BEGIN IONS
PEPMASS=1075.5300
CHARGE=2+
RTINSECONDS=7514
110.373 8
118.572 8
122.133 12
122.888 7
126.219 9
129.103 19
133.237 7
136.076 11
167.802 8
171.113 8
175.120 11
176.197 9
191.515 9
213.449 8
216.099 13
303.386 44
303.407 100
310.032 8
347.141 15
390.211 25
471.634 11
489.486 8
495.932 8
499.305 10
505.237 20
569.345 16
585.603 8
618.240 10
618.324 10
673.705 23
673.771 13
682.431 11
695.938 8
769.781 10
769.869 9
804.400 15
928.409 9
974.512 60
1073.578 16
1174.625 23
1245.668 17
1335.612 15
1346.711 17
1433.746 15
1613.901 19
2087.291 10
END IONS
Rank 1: VASEDSGASTATVGLWIDAGSR
Assignment confidence: firm
Other possibilities: -
Modified residues: none | Molecular formula: C90H144N26O35 | Precursor error: +7.8 ppm | Explained intensity: 34% | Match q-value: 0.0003 | Precursor neutral mass: 2149.045 Da | Order not shown by the fragments: V1-A2, S3-A8, G14-L15, A19-S21
Peaks accounted for: b2 = 171.113; y1 = 175.120; int SGA = 216.099; y4 = 390.211; y5 = 505.237; y6 = 618.324; y7 = 804.400; y9 = 974.512; y10 = 1073.578; y11 = 1174.625; y12 = 1245.668; y13 = 1346.711; y14 = 1433.746

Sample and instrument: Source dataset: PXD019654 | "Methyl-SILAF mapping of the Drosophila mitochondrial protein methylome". The specimen is from Drosophila melanogaster. Proteolysis: trypsin. Fragmentation: HCD.